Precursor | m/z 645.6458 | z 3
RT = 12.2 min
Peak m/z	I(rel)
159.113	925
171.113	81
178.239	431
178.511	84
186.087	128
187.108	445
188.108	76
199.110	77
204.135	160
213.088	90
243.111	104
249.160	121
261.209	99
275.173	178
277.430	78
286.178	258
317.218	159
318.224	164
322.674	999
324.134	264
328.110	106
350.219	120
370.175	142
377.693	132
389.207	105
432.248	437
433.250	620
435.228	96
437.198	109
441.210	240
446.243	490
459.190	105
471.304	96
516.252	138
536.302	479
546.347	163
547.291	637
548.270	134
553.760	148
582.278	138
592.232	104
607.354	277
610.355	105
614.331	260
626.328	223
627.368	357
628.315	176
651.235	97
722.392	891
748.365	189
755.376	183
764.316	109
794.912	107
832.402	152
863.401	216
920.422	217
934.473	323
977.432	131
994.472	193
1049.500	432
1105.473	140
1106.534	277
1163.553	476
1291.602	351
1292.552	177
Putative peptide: SVVIHADPDDGGQPTGNAGK
Match confidence: near certain, 99%
Modified residues: none
Elemental formula: C80H127N25O31
Residues whose order the peaks leave open: S1-V2, I4-A6, P8-D9, G19-K20
Interpreted peaks:
* 204.135 = y2
* 275.173 = y3
* 389.207 = y4
* 446.243 = y5
* 547.291 = y6
* 322.674 = y7++
* 187.108 = b2
* 286.178 = b3
* 607.354 = b6
* 722.392 = b7
* 934.473 = b9
* 1049.500 = b10
* 1106.534 = b11
* 553.760 = b11++
* 1163.553 = b12
* 582.278 = b12++
* 1291.602 = b13
* 626.328 = y7-H2O
* 755.376 = y8-NH3
* 377.693 = y8-H2O++
* 516.252 = b10-H2O++
* 159.113 = a2
* 171.113 = int. PT-CO
* 186.087 = int. GQ
* 199.110 = int. PT
* 213.088 = int. DP
* 243.111 = int. GGQ
* 324.134 = int. HAD
* 350.219 = int. VIH
* 370.175 = int. PTGN
* 441.210 = int. PTGNA

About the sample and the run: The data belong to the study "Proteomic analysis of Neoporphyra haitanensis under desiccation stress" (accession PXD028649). The sample material stems from Pyropia haitanensis. Protease used: trypsin. MS instrument: Orbitrap Fusion Lumos | fragmentation: HCD.